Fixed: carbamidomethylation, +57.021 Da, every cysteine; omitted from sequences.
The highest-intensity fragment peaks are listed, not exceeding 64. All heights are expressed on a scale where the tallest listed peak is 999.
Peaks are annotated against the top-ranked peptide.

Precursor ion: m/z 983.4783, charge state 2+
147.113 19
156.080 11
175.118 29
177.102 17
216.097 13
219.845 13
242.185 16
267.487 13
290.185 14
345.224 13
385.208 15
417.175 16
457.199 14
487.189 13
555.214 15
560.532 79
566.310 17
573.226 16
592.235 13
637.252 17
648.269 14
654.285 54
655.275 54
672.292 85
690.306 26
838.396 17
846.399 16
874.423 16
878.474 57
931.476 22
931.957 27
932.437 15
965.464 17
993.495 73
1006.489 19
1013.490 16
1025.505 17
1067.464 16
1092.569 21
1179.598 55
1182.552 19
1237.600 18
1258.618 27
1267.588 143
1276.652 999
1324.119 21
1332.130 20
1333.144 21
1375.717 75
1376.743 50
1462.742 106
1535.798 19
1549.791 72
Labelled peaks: 1276.652 y12, 1462.742 y14, 672.292 b8-H2O, 1375.717 y13, 993.495 y9, 1549.791 y15, 878.474 y8, 1179.598 y11, 175.118 y1, 690.306 b8, 1092.569 y10, 573.226 b7-H2O, 417.175 b5, 874.423 y17-NH3 2+, 216.097 SQ internal, 345.224 y3
Top hit: GSGSQSSVPSVDQ(deam)FTGVGIR (prob. 99%)
Modifications: deamidation on Q13
Formula: C82H132N24O32
Monoisotopic mass: 1964.9439 Da
Precursor mass error: -1.0 ppm
Bond coverage: 10 of 19
From protein: Structural maintenance of chromosomes protein 3 (SMC3, Q9UQE7)
Position in protein: 1080-1099
Organism: Homo sapiens
Measured neutral mass: 1964.942 Da
Residues whose order the peaks leave open: G1-Q5, Q13-V17, G18-I19

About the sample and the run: Sample origin: Homo sapiens. Urea lysis, TCEP/iodoacetamide, Lys-C then trypsin digestion, C18 desalting, hSAX fractionation pooled into 4 fractions; nanoLC C18 50 cm, 220 min gradient, Q Exactive Top10 HCD, label-free quantification. Proteins were proteolysed with trypsin. Ions fragmented via HCD.